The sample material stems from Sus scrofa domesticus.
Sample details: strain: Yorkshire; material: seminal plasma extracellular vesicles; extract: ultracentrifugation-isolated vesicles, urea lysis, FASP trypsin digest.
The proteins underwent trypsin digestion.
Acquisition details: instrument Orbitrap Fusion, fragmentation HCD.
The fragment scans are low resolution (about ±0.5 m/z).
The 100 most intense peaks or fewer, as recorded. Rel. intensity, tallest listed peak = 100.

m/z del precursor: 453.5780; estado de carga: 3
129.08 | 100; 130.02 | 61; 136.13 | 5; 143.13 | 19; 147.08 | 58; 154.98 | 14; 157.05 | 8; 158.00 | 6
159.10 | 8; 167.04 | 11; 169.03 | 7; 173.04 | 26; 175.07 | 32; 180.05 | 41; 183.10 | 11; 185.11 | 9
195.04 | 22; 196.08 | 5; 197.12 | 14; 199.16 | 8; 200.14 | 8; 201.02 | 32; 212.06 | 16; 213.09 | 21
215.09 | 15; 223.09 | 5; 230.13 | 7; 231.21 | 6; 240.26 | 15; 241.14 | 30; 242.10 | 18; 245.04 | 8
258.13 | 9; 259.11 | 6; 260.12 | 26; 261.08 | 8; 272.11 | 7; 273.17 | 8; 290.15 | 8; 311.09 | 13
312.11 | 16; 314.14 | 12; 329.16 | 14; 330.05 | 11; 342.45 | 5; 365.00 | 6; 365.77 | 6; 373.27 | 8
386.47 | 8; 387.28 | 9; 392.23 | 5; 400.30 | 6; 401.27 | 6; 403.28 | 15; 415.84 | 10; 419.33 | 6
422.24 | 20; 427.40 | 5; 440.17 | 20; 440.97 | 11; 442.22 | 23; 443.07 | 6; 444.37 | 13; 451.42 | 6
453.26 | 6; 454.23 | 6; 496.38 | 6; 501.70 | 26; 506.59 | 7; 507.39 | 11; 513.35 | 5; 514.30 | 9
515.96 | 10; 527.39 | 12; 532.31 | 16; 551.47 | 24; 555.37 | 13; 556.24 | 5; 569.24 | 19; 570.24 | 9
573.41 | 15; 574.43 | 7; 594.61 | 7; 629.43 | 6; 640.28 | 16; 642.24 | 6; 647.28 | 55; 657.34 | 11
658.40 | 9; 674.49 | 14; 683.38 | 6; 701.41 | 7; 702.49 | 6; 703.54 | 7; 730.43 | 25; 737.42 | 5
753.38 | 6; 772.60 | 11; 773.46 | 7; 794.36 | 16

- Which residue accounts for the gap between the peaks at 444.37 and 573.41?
  The gap amounts to 129.04; the matching residue is glutamate (E) at residue mass 129.04.

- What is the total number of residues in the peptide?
  Length: 12 residues.

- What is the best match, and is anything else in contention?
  {"QEAEEAKEALLK": "99%"}

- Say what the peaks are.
  129.08 y1-H2O+, 147.08 y1+, 230.13 a2+, 258.13 b2+, 260.12 y2+, 311.09 b3-H2O+, 312.11 b3-NH3+, 329.16 b3+, 373.27 y3+, 440.17 b4-H2O+, 444.37 y4+, 451.42 y8++, 515.96 y9++, 551.47 y10++, 555.37 y5-H2O+, 556.24 y5-H2O+ M+1, 569.24 b5-H2O+, 570.24 b5-H2O+ M+1, 573.41 y5+, 574.43 y5+ M+1, 701.41 y6+, 772.60 y7+, 773.46 y7+ M+1

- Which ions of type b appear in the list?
  b2 and b3.

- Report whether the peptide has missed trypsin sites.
  The chain stayed uncut after K7, which makes 1.

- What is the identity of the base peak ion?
  Peak m/z 129.08 -> y1-H2O+: the last residue (K), charge 1+ after loss of water.